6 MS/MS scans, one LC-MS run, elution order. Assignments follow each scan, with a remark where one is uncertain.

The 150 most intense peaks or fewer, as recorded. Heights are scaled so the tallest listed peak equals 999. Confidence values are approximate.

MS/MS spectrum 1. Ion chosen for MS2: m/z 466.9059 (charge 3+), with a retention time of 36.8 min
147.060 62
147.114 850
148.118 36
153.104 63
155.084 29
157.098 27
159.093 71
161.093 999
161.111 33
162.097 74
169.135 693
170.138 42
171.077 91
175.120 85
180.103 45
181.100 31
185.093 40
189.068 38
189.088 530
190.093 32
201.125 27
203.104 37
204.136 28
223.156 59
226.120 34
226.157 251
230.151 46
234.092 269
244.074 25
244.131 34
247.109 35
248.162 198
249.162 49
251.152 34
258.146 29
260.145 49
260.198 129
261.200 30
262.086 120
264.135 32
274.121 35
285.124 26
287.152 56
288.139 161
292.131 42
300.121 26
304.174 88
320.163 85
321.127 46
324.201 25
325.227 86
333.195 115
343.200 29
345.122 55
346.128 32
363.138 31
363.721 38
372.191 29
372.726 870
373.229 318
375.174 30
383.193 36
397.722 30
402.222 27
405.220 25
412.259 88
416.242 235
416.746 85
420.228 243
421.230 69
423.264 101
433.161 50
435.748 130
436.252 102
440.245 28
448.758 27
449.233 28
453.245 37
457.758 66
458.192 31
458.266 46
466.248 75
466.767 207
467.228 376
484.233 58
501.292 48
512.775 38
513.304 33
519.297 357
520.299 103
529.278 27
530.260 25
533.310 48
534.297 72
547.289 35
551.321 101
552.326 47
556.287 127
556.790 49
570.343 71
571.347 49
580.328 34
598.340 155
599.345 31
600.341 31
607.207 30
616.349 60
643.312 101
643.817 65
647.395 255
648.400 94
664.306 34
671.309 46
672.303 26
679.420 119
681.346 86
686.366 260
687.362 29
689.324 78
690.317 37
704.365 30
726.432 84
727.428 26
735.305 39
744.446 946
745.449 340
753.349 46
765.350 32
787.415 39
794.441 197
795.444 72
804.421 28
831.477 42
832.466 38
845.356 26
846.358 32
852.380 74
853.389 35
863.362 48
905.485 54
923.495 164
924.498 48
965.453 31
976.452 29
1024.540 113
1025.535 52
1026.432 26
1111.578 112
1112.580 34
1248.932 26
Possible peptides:
1) [Carbamyl]-IMSTEDKQYLK (50%)
Labelled peaks:
- 147.11: y1
- 148.12: y1+i
- 157.10: b1
- 260.15: a2
- 260.20: y2
- 261.20: y2+i
- 288.14: b2
- 346.13: internal-TED
- 372.19: internal-DKQ
- 375.17: b3
- 397.72: y6^2
- 420.23: internal-KQY
- 421.23: internal-KQY+i
- 423.26: y3
- 433.16: internal-STED
- 453.25: y7-H2O^2
- 512.78: y8^2
- 533.31: y4-H2O
- 534.30: y4-NH3
- 547.29: y9-H2O^2
- 551.32: y4
- 552.33: y4+i
- 556.29: y9^2
- 556.79: y9^2+i
- 679.42: y5
- 794.44: y6
- 795.44: y6+i
- 905.49: y7-H2O
- 923.50: y7
- 924.50: y7+i
- 976.45: b8
- 1024.54: y8
- 1025.54: y8+i
- 1111.58: y9
- 1112.58: y9+i

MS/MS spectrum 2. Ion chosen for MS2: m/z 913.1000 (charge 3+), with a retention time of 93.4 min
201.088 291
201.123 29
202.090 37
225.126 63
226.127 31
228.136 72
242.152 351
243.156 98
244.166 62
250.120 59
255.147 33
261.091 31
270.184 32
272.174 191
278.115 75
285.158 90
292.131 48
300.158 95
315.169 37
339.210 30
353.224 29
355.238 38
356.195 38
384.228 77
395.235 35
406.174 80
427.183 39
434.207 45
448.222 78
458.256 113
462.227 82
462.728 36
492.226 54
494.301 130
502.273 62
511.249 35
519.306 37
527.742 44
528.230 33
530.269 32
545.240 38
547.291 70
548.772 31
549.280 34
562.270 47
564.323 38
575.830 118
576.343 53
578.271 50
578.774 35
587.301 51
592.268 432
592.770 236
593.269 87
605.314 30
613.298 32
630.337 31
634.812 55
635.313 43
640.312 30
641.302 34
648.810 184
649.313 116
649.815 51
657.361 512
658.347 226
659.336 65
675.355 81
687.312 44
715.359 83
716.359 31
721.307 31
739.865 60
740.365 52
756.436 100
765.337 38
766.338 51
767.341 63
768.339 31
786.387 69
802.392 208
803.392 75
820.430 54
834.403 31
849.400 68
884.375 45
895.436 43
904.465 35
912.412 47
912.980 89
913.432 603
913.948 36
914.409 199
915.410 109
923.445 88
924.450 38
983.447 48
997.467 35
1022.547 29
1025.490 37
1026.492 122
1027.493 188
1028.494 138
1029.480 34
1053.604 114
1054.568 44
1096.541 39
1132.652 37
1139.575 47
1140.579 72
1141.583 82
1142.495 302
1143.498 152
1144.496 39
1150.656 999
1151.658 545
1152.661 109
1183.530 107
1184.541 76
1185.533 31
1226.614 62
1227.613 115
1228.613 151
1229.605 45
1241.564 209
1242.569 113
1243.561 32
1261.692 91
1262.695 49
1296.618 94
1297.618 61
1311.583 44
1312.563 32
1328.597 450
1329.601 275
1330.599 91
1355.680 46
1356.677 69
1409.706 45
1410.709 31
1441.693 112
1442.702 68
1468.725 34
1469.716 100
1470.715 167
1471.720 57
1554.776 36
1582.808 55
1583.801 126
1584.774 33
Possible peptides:
1) AEVYSHVHMELISVD[Dehydrated]QDSGAEWPR (45%)
2) AEVYSHVHMELISVDQD[Dehydrated]SGAEWPR (45%)
Too few site-determining ions to place the modification firmly.
Labelled peaks for the first candidate:
- 201.09: b2
- 202.09: b2+i
- 255.15: y2-NH3
- 272.17: y2
- 300.16: b3
- 458.26: y3
- 462.23: b8^2
- 462.73: b8^2+i
- 527.74: b9^2
- 587.30: y4
- 592.27: b10^2
- 592.77: b10^2+i
- 593.27: b10^2+2i
- 648.81: b11^2
- 649.31: b11^2+i
- 649.82: b11^2+2i
- 687.31: b6
- 715.36: y6
- 716.36: y6+i
- 739.87: b13-H2O^2
- 740.37: b13-H2O^2+i
- 786.39: b7
- 802.39: y7
- 803.39: y7+i
- 923.45: b8
- 924.45: b8+i
- 1142.50: y10
- 1143.50: y10+i
- 1144.50: y10+2i
- 1183.53: b10
- 1184.54: b10+i
- 1241.56: y11
- 1242.57: y11+i
- 1243.56: y11+2i
- 1296.62: b11
- 1297.62: b11+i
- 1311.58: y12-NH3
- 1328.60: y12
- 1329.60: y12+i
- 1330.60: y12+2i
- 1409.71: b12
- 1410.71: b12+i
- 1441.69: y13
- 1442.70: y13+i
- 1554.78: y14

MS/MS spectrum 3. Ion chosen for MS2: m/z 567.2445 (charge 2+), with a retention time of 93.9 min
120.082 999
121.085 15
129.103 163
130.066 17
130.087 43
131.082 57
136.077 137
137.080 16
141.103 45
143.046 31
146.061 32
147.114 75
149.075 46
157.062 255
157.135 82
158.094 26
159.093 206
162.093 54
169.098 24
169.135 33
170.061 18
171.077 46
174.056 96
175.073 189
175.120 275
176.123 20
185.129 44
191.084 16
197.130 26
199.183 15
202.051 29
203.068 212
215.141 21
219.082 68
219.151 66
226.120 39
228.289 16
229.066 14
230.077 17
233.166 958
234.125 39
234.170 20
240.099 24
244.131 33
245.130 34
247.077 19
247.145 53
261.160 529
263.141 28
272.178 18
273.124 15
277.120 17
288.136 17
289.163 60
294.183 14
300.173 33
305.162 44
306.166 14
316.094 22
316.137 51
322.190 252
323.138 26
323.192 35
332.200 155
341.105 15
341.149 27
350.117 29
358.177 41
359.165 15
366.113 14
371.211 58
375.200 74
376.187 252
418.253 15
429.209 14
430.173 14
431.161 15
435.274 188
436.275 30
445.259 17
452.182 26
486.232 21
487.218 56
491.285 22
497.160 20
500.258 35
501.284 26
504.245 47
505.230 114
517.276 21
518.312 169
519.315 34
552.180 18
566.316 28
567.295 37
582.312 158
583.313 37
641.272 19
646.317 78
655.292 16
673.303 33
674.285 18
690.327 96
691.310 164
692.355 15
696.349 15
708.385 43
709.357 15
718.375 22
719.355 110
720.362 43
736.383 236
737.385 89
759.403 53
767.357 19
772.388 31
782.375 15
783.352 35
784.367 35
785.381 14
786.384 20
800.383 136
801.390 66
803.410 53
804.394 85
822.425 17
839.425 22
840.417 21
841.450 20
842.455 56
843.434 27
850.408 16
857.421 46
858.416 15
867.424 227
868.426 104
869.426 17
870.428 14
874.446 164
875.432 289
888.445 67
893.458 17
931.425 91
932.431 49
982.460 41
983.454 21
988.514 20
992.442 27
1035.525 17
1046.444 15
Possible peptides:
1) SDMW[Dioxidation]M[Oxidation]IFR (90%)
Modifications: dioxidation on W4 and oxidation on M5
Calculated monoisotopic mass: 1132.4682 Da
Cleavages seen: 7 of 7
Order not fixed by the main ion series: none
Labelled peaks:
- 120.08: Imm-F
- 121.09: Imm-F+i
- 158.09: y1-NH3
- 159.09: Imm-W
- 175.07: a2
- 175.12: y1
- 176.12: y1+i
- 203.07: b2
- 305.16: y2-NH3
- 306.17: y2-NH3+i
- 322.19: y2
- 323.19: y2+i
- 435.27: y3
- 436.28: y3+i
- 518.31: y4-CH4SO
- 519.32: y4-CH4SO+i
- 552.18: b4
- 582.31: y4
- 583.31: y4+i
- 736.38: y5-CH4SO
- 737.39: y5-CH4SO+i
- 783.35: y5-NH3
- 800.38: y5
- 801.39: y5+i
- 867.42: y6-CH4SO
- 868.43: y6-CH4SO+i
- 869.43: y6-CH4SO+2i
- 870.43: y6-CH4SO+3i
- 931.43: y6
- 932.43: y6+i
- 1046.44: y7

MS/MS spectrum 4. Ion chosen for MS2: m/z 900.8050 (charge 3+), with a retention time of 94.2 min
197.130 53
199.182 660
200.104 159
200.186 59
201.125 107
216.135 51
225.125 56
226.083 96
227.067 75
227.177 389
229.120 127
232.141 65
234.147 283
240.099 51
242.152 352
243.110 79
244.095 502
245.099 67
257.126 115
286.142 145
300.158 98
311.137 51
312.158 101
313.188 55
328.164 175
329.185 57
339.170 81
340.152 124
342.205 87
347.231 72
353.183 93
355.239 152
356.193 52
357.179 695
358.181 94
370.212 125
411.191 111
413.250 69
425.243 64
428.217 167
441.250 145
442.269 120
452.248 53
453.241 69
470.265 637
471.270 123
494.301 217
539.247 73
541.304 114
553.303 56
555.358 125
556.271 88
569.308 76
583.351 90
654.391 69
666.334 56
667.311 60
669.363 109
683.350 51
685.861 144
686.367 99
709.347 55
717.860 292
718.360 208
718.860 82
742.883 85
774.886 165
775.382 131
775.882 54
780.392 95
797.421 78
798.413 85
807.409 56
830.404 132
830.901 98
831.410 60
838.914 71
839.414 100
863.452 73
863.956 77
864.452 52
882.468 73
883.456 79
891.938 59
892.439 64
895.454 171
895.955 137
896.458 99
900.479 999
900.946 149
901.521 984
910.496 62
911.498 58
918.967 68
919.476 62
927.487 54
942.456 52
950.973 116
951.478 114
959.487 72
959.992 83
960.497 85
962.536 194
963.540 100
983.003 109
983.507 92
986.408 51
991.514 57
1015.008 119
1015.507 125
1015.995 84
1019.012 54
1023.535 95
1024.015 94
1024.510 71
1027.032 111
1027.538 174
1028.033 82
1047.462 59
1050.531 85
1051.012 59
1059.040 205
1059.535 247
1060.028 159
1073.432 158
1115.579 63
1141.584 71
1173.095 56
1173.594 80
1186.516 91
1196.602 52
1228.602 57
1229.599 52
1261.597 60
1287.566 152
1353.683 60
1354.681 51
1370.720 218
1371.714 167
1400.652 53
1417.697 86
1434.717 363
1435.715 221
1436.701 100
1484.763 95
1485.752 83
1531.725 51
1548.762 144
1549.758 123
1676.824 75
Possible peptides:
1) ILQDIAQQLQNPNNMPK[Carboxymethyl]SDFLSK (35%)
Labelled peaks:
- 199.18: a2
- 200.19: a2+i
- 216.14: y2-H2O
- 227.18: b2
- 234.15: y2
- 300.16: internal-DIA
- 313.19: internal-IAQ
- 328.16: internal-AQQ
- 347.23: y3
- 355.24: b3
- 356.19: internal-LQN
- 357.18: internal-LQD
- 358.18: internal-LQD+i
- 370.21: internal-QQL
- 428.22: internal-QDIA
- 441.25: internal-IAQQ
- 442.27: a4
- 452.25: b4-H2O
- 453.24: b4-NH3
- 470.27: b4
- 471.27: b4+i
- 494.30: y4
- 555.36: a5
- 583.35: b5
- 654.39: b6
- 709.35: y12-H2O^2
- 830.40: y14-H2O^2
- 830.90: y14-H2O^2+i
- 839.41: y14^2
- 882.47: y7
- 910.50: b8
- 911.50: b8+i
- 950.97: y16-H2O^2
- 951.48: y16-H2O^2+i
- 1015.01: y17-H2O^2
- 1015.51: y17-H2O^2+i
- 1024.02: y17^2
- 1024.51: y17^2+i
- 1050.53: y18-H2O^2
- 1051.01: y18-NH3^2
- 1228.60: y21-H2O^2
- 1417.70: y12-H2O
- 1531.73: y13-H2O

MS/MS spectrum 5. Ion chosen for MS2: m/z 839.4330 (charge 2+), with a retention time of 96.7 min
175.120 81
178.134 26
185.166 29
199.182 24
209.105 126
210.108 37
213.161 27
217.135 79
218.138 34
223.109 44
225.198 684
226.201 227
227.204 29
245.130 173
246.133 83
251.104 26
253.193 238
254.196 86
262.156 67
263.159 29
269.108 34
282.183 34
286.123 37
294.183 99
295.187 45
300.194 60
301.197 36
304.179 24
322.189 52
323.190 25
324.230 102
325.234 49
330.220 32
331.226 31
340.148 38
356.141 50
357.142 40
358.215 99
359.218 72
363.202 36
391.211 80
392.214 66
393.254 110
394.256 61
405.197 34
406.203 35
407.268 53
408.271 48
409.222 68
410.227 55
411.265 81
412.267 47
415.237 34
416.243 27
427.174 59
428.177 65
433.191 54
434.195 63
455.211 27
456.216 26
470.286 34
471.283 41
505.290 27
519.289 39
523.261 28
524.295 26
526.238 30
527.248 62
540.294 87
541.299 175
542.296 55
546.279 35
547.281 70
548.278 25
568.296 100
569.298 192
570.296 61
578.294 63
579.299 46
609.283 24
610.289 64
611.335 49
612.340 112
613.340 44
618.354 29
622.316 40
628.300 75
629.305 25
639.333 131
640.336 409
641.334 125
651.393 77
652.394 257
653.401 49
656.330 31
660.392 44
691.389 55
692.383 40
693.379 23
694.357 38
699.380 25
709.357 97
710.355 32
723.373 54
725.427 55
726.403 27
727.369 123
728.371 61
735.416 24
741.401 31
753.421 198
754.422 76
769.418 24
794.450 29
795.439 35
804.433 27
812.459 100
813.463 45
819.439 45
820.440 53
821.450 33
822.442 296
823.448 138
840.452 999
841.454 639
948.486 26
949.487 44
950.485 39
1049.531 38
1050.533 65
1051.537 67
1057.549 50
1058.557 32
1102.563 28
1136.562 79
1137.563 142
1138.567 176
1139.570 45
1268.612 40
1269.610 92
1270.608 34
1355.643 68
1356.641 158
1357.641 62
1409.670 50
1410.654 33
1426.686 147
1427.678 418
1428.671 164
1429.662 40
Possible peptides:
1) [Delta:H(2)C(2)]-LIASMSTEQLSQTSR (75%)
Labelled peaks:
- 175.12: y1
- 225.20: a2
- 226.20: a2+i
- 227.20: a2+2i
- 245.13: y2-NH3
- 253.19: b2
- 254.20: b2+i
- 262.16: y2
- 263.16: y2+i
- 324.23: b3
- 325.23: b3+i
- 363.20: y3
- 393.25: b4-H2O
- 394.26: b4-H2O+i
- 411.27: b4
- 412.27: b4+i
- 524.30: b5-H2O
- 578.29: y5
- 579.30: y5+i
- 819.44: y7
- 948.49: y8
- 1049.53: y9
- 1136.56: y10

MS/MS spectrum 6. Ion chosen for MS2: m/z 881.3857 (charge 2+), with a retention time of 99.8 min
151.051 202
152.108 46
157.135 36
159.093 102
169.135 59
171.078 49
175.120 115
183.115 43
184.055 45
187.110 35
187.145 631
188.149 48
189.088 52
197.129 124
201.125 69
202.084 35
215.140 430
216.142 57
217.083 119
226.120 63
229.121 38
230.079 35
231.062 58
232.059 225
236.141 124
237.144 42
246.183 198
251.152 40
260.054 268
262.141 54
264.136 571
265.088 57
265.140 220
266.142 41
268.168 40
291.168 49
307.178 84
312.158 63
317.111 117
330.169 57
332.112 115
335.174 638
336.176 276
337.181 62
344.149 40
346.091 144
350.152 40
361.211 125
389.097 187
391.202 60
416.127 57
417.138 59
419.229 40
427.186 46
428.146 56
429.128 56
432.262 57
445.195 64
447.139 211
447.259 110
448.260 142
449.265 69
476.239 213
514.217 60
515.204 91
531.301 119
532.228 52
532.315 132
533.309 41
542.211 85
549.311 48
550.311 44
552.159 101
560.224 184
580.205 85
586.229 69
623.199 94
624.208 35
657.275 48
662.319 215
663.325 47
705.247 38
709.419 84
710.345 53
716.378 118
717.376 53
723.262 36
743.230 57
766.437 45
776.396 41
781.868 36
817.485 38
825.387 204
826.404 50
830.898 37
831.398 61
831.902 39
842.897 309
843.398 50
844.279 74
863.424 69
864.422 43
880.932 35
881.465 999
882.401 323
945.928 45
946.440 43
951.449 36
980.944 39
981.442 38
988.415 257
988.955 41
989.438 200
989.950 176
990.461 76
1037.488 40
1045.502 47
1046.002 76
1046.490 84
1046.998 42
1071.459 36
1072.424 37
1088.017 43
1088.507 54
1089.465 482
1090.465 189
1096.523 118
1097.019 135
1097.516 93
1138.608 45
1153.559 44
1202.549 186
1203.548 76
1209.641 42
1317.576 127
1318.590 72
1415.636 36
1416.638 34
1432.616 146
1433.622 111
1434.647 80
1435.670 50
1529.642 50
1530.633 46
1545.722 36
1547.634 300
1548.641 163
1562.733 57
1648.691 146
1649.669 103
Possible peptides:
1) ITDDDLTM[Dioxidation]YWDDVK (90%)
Modifications: dioxidation on M8
Calculated monoisotopic mass: 1760.7451 Da
Cleavages seen: 12 of 13
Order not fixed by the main ion series: V13-K14
Labelled peaks:
- 159.09: Imm-W
- 187.15: a2
- 188.15: a2+i
- 197.13: b2-H2O
- 215.14: b2
- 216.14: b2+i
- 246.18: y2
- 312.16: b3-H2O
- 330.17: b3
- 332.11: internal-TDD
- 344.15: internal-DDL
- 346.09: internal-DDD
- 361.21: y3
- 427.19: b4-H2O
- 445.20: b4
- 447.14: internal-TDDD
- 476.24: y4
- 532.23: a5
- 542.21: b5-H2O
- 560.22: b5
- 580.21: internal-YWDD
- 662.32: y5
- 663.33: y5+i
- 825.39: y6
- 988.42: y7
- 1071.46: y8-H2O
- 1089.47: y8
- 1090.47: y8+i
- 1202.55: y9
- 1203.55: y9+i
- 1317.58: y10
- 1318.59: y10+i
- 1432.62: y11
- 1433.62: y11+i
- 1547.63: y12
- 1548.64: y12+i
- 1648.69: y13

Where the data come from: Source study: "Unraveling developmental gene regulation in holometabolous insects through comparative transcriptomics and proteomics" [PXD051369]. Organism of origin: Bombyx mori. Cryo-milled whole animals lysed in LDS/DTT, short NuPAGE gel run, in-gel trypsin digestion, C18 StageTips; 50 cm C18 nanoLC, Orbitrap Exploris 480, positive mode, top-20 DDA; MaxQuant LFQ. Experimental condition: material: whole animal; time: egg, freshly laid (white); stage: egg. Proteins were digested with trypsin. MS/MS on Orbitrap Exploris 480, fragmentation by HCD.